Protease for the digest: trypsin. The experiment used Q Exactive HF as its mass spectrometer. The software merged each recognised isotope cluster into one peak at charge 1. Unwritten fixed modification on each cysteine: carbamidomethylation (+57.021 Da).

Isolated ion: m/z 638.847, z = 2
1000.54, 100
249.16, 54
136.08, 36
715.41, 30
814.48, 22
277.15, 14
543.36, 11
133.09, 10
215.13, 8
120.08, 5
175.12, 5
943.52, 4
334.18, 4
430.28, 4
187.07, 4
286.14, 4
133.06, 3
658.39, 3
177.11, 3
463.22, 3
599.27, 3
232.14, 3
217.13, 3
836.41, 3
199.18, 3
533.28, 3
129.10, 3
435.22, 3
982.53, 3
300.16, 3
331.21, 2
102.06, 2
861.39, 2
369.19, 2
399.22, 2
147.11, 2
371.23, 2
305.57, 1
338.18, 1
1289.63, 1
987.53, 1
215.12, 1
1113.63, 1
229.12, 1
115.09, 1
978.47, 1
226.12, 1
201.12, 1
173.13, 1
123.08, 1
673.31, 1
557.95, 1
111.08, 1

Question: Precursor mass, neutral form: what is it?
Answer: Evaluating 2 × (m/z − 1.00728) gives 1275.679 Da.

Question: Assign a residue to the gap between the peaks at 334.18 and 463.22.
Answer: Peak-to-peak difference 129.04; matches glutamate (E), residue mass 129.04.

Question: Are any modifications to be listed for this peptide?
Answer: Negative.

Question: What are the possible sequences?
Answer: {"YIGEVGDIVVGR": 0.99}

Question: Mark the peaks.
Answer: y10 1000.54, a2 249.16, immonium Y 136.08, y7 715.41, y8 814.48, b2 277.15, y5 543.36, y1 175.12, y9 943.52, b3 334.18, y4 430.28, internal GE 187.07, internal GEV 286.14, y6 658.39, b4 463.22, y2 232.14, a4 435.22, y10-H2O 982.53, internal IGE 300.16, y3 331.21, immonium E 102.06, internal IGEV 399.22, y11 1113.63, internal EV 229.12, internal EV-CO 201.12

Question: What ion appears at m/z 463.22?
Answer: The m/z 463.22 peak is b4, meaning the first 4 residues (YIGE), charge 1+.

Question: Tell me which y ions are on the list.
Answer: y1, y2, y3, y4, y5, y6, y7, y8, y9, y10 and y11.

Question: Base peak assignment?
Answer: At m/z 1000.54 the ion is y10, which denotes the last 10 residues (GEVGDIVVGR), charge 1+.

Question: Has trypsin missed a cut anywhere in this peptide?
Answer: No.